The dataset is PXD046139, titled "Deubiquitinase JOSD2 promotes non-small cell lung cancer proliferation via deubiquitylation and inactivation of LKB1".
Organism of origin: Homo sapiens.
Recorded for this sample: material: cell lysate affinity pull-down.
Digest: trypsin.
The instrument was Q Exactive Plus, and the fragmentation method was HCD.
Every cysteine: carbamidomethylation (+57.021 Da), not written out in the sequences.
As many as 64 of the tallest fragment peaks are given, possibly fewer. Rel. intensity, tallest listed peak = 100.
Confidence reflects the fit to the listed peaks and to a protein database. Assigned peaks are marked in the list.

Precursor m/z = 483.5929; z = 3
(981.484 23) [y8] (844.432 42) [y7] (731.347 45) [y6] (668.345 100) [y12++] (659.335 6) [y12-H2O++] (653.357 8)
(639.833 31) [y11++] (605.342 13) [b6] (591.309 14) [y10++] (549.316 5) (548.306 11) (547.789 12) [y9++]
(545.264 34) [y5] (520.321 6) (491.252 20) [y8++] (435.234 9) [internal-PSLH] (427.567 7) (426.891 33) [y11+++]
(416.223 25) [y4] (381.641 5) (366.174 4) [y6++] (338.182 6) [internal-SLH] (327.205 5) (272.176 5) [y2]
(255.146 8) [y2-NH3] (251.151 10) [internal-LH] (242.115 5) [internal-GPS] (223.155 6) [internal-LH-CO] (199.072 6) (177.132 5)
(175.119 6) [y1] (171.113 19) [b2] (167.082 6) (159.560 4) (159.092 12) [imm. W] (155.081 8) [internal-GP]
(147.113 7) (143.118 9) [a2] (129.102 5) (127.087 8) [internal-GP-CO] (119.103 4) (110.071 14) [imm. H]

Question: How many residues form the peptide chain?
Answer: Peptide length = 13 residues.

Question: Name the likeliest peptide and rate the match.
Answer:
- IGPSLHLWEGSPR (99%)